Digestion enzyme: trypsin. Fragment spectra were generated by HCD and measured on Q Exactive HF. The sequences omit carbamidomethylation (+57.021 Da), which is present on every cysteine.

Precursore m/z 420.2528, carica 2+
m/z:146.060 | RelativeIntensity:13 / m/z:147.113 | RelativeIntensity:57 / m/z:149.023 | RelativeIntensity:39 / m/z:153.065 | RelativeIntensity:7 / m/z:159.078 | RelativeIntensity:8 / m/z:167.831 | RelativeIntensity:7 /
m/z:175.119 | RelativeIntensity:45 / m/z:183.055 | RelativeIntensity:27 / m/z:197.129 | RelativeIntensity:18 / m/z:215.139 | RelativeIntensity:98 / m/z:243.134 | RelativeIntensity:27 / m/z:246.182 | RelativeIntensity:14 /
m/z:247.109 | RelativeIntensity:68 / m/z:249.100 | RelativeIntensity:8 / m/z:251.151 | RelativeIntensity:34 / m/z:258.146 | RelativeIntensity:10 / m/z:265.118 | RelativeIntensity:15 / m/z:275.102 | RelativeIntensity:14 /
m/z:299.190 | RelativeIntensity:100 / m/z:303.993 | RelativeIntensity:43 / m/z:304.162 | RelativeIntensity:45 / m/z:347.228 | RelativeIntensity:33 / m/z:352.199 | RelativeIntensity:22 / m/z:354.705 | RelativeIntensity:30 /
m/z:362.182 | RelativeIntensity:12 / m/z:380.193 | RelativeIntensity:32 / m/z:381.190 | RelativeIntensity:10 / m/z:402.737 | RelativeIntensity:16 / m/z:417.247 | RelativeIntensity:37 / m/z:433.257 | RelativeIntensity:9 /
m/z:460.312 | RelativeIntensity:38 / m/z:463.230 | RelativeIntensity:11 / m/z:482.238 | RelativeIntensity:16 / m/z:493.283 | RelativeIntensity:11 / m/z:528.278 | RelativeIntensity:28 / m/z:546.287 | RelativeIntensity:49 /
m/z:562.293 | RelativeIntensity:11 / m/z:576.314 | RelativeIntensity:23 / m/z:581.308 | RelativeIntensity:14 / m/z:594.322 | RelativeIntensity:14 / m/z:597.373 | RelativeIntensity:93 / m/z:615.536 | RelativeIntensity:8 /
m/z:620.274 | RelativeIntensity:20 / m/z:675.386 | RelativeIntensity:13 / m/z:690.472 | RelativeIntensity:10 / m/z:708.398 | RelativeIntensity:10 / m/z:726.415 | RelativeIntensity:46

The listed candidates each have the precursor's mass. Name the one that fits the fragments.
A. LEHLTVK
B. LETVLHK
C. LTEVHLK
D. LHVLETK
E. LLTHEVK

Choose A, LEHLTVK. Number of matched b and y ions: 10 for A, 5 for B, 3 for C, 3 for D and 4 for E.

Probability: 0.99
Peak labels: 147.113 is y1 | 215.139 is a2 | 243.134 is b2 | 246.182 is y2 | 251.151 is int(HL) | 299.190 is y5^2 | 347.228 is y3 | 352.199 is a3 | 354.705 is y6-H2O^2 | 362.182 is b3-H2O | 380.193 is b3 | 460.312 is y4 | 576.314 is b5-H2O | 594.322 is b5 | 597.373 is y5 | 675.386 is b6-H2O | 708.398 is y6-H2O | 726.415 is y6